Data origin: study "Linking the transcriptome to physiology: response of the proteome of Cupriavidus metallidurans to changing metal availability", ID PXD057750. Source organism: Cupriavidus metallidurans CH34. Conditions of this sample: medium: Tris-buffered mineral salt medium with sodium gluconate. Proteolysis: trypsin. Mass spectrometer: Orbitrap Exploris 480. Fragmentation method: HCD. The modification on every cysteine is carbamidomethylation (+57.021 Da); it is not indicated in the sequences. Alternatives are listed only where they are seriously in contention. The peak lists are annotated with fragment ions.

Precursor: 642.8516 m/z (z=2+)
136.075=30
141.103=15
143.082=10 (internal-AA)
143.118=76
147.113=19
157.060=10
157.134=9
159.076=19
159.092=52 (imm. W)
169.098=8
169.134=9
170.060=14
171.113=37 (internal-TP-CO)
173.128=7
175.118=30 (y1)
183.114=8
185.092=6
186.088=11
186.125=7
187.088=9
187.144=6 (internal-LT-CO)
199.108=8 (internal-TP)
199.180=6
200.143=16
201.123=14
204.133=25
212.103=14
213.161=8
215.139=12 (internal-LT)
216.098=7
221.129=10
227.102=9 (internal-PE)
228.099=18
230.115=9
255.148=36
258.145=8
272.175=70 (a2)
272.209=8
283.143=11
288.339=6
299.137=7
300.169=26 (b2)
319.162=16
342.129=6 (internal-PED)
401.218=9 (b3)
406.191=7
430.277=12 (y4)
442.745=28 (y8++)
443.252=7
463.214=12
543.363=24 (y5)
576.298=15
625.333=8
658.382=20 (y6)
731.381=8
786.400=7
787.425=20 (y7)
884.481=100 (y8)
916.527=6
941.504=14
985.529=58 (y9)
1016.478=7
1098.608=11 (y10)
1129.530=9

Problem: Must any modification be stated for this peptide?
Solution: No modifications to list.

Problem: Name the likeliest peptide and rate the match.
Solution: {"WLTPEDLAALR": "99%"}

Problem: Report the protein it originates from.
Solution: Pseudouridine synthase (rsuA, Q1LJQ9), residues 224 to 234.